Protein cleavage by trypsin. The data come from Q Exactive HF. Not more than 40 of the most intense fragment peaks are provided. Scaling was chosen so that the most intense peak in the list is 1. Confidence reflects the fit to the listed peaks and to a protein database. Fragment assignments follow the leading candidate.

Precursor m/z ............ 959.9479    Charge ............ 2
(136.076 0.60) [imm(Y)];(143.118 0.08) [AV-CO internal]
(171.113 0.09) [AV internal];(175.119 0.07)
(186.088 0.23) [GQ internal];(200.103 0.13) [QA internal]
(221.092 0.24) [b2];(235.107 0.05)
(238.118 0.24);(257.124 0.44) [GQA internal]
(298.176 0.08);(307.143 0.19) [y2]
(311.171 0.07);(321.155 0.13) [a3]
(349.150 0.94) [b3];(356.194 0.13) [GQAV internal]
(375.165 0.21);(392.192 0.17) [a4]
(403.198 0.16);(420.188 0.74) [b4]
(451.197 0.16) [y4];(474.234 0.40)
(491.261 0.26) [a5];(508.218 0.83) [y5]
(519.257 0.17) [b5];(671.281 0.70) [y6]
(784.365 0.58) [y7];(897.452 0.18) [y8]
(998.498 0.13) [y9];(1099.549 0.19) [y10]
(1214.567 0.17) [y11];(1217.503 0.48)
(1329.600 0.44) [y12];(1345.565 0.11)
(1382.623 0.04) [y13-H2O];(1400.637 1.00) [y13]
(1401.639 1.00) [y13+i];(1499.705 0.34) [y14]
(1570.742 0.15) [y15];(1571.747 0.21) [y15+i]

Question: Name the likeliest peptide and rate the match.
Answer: YGQAVADDTTILYGGSC(+57.02)K - 99%

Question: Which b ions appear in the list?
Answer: b2, b3, b4 and b5.

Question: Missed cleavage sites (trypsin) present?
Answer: No missed cleavages.

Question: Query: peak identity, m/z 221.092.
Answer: mz=221.092; ion=b2; description=the first 2 residues (YG), charge 1+

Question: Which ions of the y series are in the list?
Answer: y2, y4, y5, y6, y7, y8, y9, y10, y11, y12, y13, y14 and y15.